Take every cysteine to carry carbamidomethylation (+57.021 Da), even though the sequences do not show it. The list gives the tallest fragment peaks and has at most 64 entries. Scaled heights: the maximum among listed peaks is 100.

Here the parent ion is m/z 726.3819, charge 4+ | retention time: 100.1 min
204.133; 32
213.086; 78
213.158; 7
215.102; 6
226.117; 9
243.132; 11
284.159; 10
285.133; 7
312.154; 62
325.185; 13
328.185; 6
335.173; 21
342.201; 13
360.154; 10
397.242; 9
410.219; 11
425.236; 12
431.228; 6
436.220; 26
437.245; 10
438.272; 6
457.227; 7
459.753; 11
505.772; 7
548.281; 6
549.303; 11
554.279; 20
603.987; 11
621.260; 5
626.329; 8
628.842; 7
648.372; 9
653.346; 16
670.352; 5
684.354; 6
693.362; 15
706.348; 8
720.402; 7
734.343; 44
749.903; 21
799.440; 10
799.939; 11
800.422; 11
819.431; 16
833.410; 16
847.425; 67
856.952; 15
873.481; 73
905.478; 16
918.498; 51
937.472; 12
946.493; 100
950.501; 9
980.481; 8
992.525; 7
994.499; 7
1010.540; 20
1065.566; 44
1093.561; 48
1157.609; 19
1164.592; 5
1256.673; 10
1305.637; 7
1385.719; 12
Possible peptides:
* IYDRGELVFPDVIEVFHPQVITMGK, probability 0.99
Modified residues: none
Elemental formula: C135H208N32O37S
Calculated monoisotopic mass: 2901.5099 Da
Precursor mass error: -3.9 ppm
Taxon: Nitrospira moscoviensis
Precursor neutral mass: 2901.498 Da
Order taken from the database: I1-R4, G5-E6, P18-Q19, G24-K25
Peaks accounted for:
204.133; 32 (y2)
213.086; 78 (int(PD))
213.158; 7 (int(LV))
215.102; 6 (int(DV))
226.117; 9 (int(PQ))
243.132; 11 (int(EL))
284.159; 10 (unassigned)
285.133; 7 (int(FH))
312.154; 62 (int(PDV))
325.185; 13 (int(PQV))
328.185; 6 (int(DVI))
335.173; 21 (y3)
342.201; 13 (int(ELV))
360.154; 10 (int(FPD))
397.242; 9 (unassigned)
410.219; 11 (unassigned)
425.236; 12 (int(PDVI))
431.228; 6 (unassigned)
436.220; 26 (y4)
437.245; 10 (y8(2+))
438.272; 6 (int(PQVI))
457.227; 7 (int(DVIE))
459.753; 11 (unassigned)
505.772; 7 (y9(2+))
548.281; 6 (b4)
549.303; 11 (y5)
554.279; 20 (int(PDVIE))
603.987; 11 (y16(3+))
621.260; 5 (unassigned)
626.329; 8 (unassigned)
628.842; 7 (y11(2+))
648.372; 9 (y6)
653.346; 16 (int(PDVIEV))
670.352; 5 (int(PQVITM))
684.354; 6 (y12-H2O(2+))
693.362; 15 (y12(2+))
706.348; 8 (a6)
720.402; 7 (unassigned)
734.343; 44 (b6)
749.903; 21 (y13(2+))
799.440; 10 (y14(2+))
799.939; 11 (y14(2+) 13C)
800.422; 11 (unassigned)
819.431; 16 (a7)
833.410; 16 (unassigned)
847.425; 67 (b7)
856.952; 15 (y15(2+))
873.481; 73 (y8)
905.478; 16 (y16(2+))
918.498; 51 (a8)
937.472; 12 (unassigned)
946.493; 100 (b8)
950.501; 9 (unassigned)
980.481; 8 (unassigned)
992.525; 7 (y9-H2O)
994.499; 7 (unassigned)
1010.540; 20 (y9)
1065.566; 44 (a9)
1093.561; 48 (b9)
1157.609; 19 (y10)
1164.592; 5 (unassigned)
1256.673; 10 (y11)
1305.637; 7 (b11)
1385.719; 12 (y12)

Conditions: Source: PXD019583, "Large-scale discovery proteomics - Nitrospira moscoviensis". Material from Nitrospira moscoviensis was analysed. The sample: run type: fraction series; strain: M-1; genome: NZ_CP011801.1; material: cells; medium: NOB mineral salts medium with nitrite; setting: membrane bioreactor, steady state; extract: soluble protein fraction, high pH reversed-phase fractionated; fraction: high pH fraction 7. Cleaved with trypsin. Instrument for these spectra: Q Exactive.